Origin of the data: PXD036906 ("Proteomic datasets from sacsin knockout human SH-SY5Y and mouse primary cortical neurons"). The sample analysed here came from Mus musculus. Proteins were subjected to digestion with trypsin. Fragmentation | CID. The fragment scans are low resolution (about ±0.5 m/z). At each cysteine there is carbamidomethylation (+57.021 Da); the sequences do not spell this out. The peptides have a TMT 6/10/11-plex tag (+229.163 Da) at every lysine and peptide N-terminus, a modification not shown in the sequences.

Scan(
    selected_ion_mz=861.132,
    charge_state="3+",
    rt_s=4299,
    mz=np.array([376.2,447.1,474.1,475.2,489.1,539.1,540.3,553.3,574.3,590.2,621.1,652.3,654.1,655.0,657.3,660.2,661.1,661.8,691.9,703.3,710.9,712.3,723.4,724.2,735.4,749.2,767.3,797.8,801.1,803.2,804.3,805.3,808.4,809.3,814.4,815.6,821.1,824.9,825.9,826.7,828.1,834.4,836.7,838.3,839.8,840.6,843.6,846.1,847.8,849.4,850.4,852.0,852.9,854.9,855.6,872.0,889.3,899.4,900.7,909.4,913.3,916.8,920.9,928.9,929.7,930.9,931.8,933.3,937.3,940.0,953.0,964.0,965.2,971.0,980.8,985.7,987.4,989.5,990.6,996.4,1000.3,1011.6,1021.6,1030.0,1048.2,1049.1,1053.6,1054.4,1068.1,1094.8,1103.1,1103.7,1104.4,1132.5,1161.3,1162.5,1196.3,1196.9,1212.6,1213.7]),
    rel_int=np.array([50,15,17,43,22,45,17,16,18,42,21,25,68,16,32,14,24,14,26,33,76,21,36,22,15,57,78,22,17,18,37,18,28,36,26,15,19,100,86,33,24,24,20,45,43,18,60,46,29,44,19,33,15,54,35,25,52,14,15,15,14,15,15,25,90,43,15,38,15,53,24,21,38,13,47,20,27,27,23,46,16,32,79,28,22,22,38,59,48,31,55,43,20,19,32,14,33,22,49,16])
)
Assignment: NKMDENMVIDETLDVK
Confidence: 0.99
Modified residues: only the fixed ones
Chemical formula: C102[13C]12H192N23[15N]3O36S2
Matched intensity: 22%
Backbone bonds with an ion: 8 of 15
Order not shown by the fragments: N1-V8
Identified fragments: 376.2 = y1; 475.2 = y2; 590.2 = y3; 703.3 = y4; 710.9 = b8^2; 767.3 = b9^2; 824.9 = b10^2; 889.3 = b11^2; 940.0 = b12^2; 996.4 = b13^2; 1054.4 = b14^2; 1103.7 = b15^2; 804.3 = y5 or a3